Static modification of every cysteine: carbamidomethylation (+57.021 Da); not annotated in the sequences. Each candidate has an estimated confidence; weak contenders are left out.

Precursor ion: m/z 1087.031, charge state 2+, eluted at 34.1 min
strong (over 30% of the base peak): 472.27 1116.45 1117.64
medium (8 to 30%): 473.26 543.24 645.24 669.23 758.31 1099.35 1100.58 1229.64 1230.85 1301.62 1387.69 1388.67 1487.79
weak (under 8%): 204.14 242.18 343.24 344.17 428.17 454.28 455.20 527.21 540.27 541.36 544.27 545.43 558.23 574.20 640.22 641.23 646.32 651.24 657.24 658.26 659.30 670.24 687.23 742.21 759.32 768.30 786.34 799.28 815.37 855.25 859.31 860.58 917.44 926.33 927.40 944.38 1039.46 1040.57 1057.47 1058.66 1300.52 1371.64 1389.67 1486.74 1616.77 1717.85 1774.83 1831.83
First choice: GALTGGTEVSALPCTTNAPGNGK (0.99)
Mods: only the fixed ones; Formula: C89H149N27O34S; Share of listed intensity explained: 53%; Cleavages seen: 15 of 22; Source protein: Ensconsin (MAP7, Q14244); Neutral mass: 2172.047 Da
Peaks accounted for: 204.14 -> y2 | 242.18 -> b3 | 343.24 -> b4 | 454.28 -> y5-H2O | 455.20 -> y5-NH3 | 472.27 -> y5 | 473.26 -> y5+i | 540.27 -> b7-H2O | 543.24 -> y6 | 544.27 -> y6+i | 558.23 -> b7 | 640.22 -> y7-NH3 | 657.24 -> y7 | 669.23 -> b8-H2O | 670.24 -> b8-H2O+i | 687.23 -> b8 | 758.31 -> y8 | 759.32 -> y8+i | 768.30 -> b9-H2O | 786.34 -> b9 | 855.25 -> b10-H2O | 859.31 -> y9 | 926.33 -> b11-H2O | 944.38 -> b11 | 1039.46 -> b12-H2O | 1057.47 -> b12 | 1058.66 -> y22(2+) | 1099.35 -> y11-NH3 | 1116.45 -> y11 | 1229.64 -> y12 | 1300.52 -> y13 | 1387.69 -> y14 | 1486.74 -> y15

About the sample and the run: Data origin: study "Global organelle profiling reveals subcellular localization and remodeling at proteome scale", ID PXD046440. Species listed for the study: Homo sapiens and Human coronavirus OC43. The enzyme used for digestion was trypsin. The fragmentation method was HCD, and the measurements were made on Orbitrap Fusion Lumos. Fragment tolerance: 0.5 m/z.